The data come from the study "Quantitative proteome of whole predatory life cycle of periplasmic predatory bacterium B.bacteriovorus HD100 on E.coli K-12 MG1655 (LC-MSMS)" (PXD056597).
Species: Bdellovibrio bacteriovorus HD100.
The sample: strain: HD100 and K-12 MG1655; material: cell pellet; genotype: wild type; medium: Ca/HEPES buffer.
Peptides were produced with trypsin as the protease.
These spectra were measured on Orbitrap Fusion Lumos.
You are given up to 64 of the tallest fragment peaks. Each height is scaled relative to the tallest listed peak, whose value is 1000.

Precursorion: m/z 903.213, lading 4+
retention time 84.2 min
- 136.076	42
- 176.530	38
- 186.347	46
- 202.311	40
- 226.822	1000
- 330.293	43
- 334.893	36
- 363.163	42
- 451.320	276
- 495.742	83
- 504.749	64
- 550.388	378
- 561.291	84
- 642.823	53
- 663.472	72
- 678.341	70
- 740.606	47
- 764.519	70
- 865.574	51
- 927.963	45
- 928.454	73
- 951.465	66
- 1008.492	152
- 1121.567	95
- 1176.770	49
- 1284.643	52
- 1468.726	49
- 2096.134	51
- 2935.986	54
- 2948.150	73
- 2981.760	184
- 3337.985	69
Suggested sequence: (tmtpro)-TSENAGSGIYAIEQEVQFSNGEETTLVK(tmtpro) [90%]
Mods: a TMTpro tag on the N-terminus and a TMTpro tag on K28; Elemental formula: C144[13C]14H251N35[15N]4O56; Matched intensity: 37%; Bonds covered: 9 of 27; Neutral mass: 3608.823 Da
Peak identities: 136.076 (immonium Y), 363.163 (QFS internal), 451.320 (y1), 550.388 (y2), 663.472 (y3), 764.519 (y4), 865.574 (y5), 951.465 (b7), 1008.492 (b8), 1121.567 (b9), 1284.643 (b10)